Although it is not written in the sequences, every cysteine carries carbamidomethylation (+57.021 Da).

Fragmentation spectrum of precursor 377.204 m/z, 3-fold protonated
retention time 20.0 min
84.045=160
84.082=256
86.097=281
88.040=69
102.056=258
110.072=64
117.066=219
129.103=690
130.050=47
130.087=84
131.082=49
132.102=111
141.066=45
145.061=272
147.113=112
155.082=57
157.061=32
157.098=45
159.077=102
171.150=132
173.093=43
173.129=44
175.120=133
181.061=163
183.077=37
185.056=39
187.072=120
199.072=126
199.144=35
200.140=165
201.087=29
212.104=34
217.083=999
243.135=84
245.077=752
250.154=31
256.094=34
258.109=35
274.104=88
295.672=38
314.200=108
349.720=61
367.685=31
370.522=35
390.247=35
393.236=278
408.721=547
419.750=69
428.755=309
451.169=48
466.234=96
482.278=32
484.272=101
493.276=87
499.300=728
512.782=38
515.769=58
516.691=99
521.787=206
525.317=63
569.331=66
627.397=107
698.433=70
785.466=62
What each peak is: 175.120: y1 +R, 499.300: y4 +PNL, 250.154: y4++, 627.397: y5 +K, 314.200: y5++, 698.433: y6 +A, 349.720: y6++, 785.466: y7 +S, 393.236: y7++, 428.755: y8++ +A, 493.276: y9++ +Q[Deamidated], 521.787: y10++ +G, 145.061: b2 +SG, 274.104: b3 +Q[Deamidated], 482.278: y4-NH3, 419.750: y8-H2O++, 484.272: y9-H2O++, 512.782: y10-H2O++, 256.094: b3-H2O, 117.066: a2, 258.109: internal GQ[Deamidated]A, 84.082: Imm-K-NH3, 86.097: Imm-L/I
Peptide candidates:
1. SGQ[Deamidated]ASAKPNLR (secure)
Mods: deamidation on Q3
Elemental formula: C46H80N16O17
Protein: Peroxisomal bifunctional enzyme (Ehhadh, Q9DBM2)
Measured neutral mass: 1128.590 Da

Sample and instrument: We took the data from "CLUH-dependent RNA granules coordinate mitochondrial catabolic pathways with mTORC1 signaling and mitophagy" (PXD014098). Source species: Mus musculus. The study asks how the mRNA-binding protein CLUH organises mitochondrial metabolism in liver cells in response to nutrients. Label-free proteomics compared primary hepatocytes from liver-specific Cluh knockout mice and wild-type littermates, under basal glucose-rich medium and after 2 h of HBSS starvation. Sample details: material: primary hepatocytes; genotype: liver-specific Cluh knockout. Digestion enzyme: trypsin. Measured on Q Exactive (HCD).